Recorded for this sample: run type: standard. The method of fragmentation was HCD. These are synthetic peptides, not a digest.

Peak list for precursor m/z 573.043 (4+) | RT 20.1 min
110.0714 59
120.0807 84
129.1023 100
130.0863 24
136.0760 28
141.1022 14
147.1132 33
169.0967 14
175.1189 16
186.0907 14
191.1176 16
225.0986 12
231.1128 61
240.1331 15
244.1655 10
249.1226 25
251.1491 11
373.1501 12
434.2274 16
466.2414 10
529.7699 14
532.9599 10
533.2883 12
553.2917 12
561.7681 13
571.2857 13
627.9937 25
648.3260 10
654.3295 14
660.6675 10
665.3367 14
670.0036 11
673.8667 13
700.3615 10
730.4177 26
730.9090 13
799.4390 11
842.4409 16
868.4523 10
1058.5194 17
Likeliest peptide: EFNQSSHLQIHQRIHTGEK, probability 90%
Modified residues: none | Matched intensity: 56% | Bonds covered: 8 of 18 | Measured neutral mass: 2288.143 Da
Peak assignments: [(110.0714, "immonium H"), (120.0807, "immonium F"), (129.1023, "y1-H2O+"), (130.0863, "y1-NH3+"), (147.1132, "y1+"), (225.0986, "SH internal"), (249.1226, "a2+"), (251.1491, "HL internal"), (373.1501, "b3-H2O+"), (434.2274, "y4+"), (466.2414, "SHLQ internal"), (532.9599, "y13+++"), (553.2917, "y9++"), (571.2857, "y5+"), (673.8667, "y11++"), (730.4177, "y12++"), (842.4409, "y14++")]